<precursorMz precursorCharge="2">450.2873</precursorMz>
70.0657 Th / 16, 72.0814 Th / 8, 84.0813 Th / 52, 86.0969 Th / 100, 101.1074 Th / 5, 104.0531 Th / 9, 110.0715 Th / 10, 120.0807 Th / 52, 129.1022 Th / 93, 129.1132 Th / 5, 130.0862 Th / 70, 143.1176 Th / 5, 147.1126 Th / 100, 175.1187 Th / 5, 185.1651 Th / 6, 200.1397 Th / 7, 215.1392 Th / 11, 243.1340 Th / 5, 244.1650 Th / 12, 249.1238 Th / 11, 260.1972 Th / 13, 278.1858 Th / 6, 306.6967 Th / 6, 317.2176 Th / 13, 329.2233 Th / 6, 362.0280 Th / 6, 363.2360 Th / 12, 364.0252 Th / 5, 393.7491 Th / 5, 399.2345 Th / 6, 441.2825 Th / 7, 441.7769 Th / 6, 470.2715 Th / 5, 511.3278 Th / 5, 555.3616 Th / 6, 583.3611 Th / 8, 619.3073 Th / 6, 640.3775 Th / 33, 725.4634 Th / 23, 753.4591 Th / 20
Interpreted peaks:
| m/z | ion |
|---|---|
| 147.1126 | y1 |
| 260.1972 | y2 |
| 317.2176 | y3 |
| 329.2233 | y6(2+) |
| 393.7491 | y7(2+) |
| 243.1340 | b2 |
| 399.2345 | b3 |
| 470.2715 | b4 |
| 583.3611 | b5 |
| 640.3775 | b6 |
| 753.4591 | b7 |
| 129.1022 | y1-H2O |
| 130.0862 | y1-NH3 |
| 215.1392 | a2 |
| 555.3616 | a5 |
| 725.4634 | a7 |
| 441.2825 | p-H2O(2+) |
| 441.7769 | p-NH3(2+) |
| 84.0813 | immonium K-NH3 |
| 86.0969 | immonium L/I |
| 101.1074 | immonium K |
| 129.1132 | immonium R |
Candidate: IERAIGLK (secure, 99%)
Modifications: none
Matched intensity: 76%
Bond coverage: 7 of 7
Protein match: Endothelial differentiation-related factor 1 (Edf1, Q9JMG1)
Taxon: Mus musculus
Residues the ladder does not order: none

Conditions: The sample comes from Mus musculus. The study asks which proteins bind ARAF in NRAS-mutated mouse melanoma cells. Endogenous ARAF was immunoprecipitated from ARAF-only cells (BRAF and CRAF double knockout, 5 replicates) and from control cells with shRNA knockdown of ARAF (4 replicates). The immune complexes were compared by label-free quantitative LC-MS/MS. Recorded for this sample: strain: NRAS-mutated mouse melanoma cells; material: cultured melanoma cells; medium: HAM F-12 with 10% fetal bovine serum; extract: anti-ARAF immunoprecipitation, on-bead tryptic digest. The proteins underwent trypsin digestion. The peptide ions were fragmented by HCD; the mass spectrometer was Q Exactive HF-X.